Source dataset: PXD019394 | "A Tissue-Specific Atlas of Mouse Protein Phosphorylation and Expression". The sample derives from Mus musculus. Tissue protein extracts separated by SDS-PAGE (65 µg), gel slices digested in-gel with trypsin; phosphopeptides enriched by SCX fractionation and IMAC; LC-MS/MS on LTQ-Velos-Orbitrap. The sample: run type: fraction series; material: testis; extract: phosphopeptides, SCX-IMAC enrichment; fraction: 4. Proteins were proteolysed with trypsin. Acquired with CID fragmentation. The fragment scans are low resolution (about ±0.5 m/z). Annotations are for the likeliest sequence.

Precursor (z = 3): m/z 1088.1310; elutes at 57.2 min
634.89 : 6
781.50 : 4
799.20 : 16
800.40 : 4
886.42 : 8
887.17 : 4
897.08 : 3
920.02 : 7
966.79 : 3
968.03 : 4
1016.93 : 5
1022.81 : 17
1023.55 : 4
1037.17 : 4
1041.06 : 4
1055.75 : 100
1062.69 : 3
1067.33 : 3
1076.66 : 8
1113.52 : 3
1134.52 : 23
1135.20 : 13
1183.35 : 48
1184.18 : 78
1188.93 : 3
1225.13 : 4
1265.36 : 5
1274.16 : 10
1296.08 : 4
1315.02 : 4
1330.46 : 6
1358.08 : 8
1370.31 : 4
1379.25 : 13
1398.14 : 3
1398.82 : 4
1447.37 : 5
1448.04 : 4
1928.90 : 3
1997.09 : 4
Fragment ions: 1113.52 (y9); 1135.20 (y19++); 1183.35 (y20++ +P); 1274.16 (y21++ +T[Phospho]); 1379.25 (y23++ +PL); 1134.52 (y20-H3PO4++); 1225.13 (y21-H3PO4++); 1370.31 (y23-H2O++); 799.20 (b7-H3PO4); 1447.37 (b25-H3PO4++); 1055.75 (prec-H3PO4+++); 800.40 (b7-H3PO4 isotope)
What it could be: {"SC[Carbamidomethyl]EEPLT[Phospho]PPPHS[Phospho]PTSMLQLIHDPVS[Phospho]PR": 0.80, "SC[Carbamidomethyl]EEPLT[Phospho]PPPHSPTS[Phospho]MLQLIHDPVS[Phospho]PR": 0.10, "SC[Carbamidomethyl]EEPLT[Phospho]PPPHSPT[Phospho]SMLQLIHDPVS[Phospho]PR": 0.05}
Protein: Lysine-specific demethylase 2A (Kdm2a, P59997); Protein positions: 707-733; Observed mass: 3261.371 Da